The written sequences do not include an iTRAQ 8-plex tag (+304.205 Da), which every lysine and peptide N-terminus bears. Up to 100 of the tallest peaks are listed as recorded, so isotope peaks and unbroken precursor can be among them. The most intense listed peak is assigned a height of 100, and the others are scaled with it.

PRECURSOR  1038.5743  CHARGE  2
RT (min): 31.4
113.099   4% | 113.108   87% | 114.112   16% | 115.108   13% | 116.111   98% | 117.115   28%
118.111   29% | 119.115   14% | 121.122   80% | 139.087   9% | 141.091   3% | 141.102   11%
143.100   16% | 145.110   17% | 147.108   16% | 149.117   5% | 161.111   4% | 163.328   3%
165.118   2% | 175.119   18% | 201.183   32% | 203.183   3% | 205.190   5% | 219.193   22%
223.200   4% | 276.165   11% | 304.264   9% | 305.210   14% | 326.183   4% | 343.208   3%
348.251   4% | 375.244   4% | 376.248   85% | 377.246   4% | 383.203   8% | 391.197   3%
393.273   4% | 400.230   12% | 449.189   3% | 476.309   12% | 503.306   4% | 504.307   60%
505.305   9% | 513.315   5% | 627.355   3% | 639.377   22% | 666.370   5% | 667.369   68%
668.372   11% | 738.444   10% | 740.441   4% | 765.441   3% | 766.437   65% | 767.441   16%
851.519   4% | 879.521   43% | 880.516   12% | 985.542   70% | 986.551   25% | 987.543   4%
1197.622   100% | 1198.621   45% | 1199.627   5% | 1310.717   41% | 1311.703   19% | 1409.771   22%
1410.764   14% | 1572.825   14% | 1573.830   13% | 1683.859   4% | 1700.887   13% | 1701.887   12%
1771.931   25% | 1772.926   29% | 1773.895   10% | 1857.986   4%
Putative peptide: AQYVLPDGSTLNIGPAR
Match confidence: near certain
Next best: none
Calculated monoisotopic mass: 2075.1318 Da; Precursor mass error: +1.1 ppm; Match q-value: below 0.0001; Residues the ladder does not order: P6-D7, G8-T10, P15-A16
Ions assigned: 175.119: y1, 343.208: y3, 400.230: y4, 513.315: y5, 627.355: y6, 740.441: y7, 985.542: y10, 1197.622: y12, 1409.771: y14, 1572.825: y15, 1700.887: y16, 376.248: b1, 504.307: b2, 667.369: b3, 766.437: b4, 879.521: b5, 326.183: y3-NH3, 383.203: y4-NH3, 1683.859: y16-NH3, 348.251: a1, 476.309: a2, 639.377: a3, 738.444: a4, 391.197: internal QYV, 305.210: cleaved tag, 113.108: reporter ion, 114.112: reporter ion, 115.108: reporter ion, 116.111: reporter ion, 117.115: reporter ion, 118.111: reporter ion, 119.115: reporter ion, 121.122: reporter ion, 668.372: b3 isotope, 767.441: b4 isotope, 986.551: y10 isotope, 1198.621: y12 isotope, 1199.627: y12 2nd isotope, 1410.764: y14 isotope, 1573.830: y15 isotope, 1701.887: y16 isotope

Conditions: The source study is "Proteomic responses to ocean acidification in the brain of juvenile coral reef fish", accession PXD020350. The sample under study is from Acanthochromis polyacanthus. Conditions of this sample: material: whole brain; time: juvenile, 5 weeks old; extract: protein, tryptic peptides, SCX fractionated; mixed channels: control and elevated CO2 (short-term, long-term, inter-generational) for sensitive and tolerant parental phenotypes. Digestion enzyme: trypsin. Mass spectrometer: Q Exactive HF.